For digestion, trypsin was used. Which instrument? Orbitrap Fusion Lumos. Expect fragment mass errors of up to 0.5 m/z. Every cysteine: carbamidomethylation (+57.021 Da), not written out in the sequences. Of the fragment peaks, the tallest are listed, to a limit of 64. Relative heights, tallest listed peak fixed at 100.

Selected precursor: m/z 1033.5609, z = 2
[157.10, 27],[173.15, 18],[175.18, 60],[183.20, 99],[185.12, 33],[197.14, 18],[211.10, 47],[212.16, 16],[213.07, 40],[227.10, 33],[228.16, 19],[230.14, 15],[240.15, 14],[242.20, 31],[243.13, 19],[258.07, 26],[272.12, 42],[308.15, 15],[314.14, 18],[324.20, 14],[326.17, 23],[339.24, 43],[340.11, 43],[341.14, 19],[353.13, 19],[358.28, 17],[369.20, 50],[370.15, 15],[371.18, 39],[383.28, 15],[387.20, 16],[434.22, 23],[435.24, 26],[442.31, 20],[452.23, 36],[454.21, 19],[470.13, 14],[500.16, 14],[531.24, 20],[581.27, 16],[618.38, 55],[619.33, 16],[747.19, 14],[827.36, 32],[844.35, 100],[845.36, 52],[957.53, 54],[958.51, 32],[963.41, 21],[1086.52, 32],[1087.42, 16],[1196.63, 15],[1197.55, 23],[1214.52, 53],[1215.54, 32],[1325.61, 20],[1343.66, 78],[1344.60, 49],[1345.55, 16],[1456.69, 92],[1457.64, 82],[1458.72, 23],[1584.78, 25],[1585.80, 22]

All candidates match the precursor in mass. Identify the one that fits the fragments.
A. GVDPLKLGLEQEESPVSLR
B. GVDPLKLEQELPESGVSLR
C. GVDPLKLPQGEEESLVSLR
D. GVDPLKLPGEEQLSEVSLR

B, namely GVDPLKLEQELPESGVSLR.

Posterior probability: 99%
Peak annotations:
- y8, 844.35
- y13, 1456.69
- y13+i, 1457.64
- y12, 1343.66
- y1, 175.18
- y6, 618.38
- y9, 957.53
- y11, 1214.52
- y8+i, 845.36
- b4, 369.20
- y12+i, 1344.60
- b3, 272.12
- y11+i, 1215.54
- y10, 1086.52
- y9+i, 958.51
- b2, 157.10
- y14, 1584.78
- y11-NH3, 1197.55
- y14+i, 1585.80
- b9-NH3, 963.41
- y12-H2O, 1325.61
- y5, 531.24
- a5, 454.21
- y3-NH3, 358.28
- y6+i, 619.33
- y10+i, 1087.42
- y11-H2O, 1196.63
- b4+i, 370.15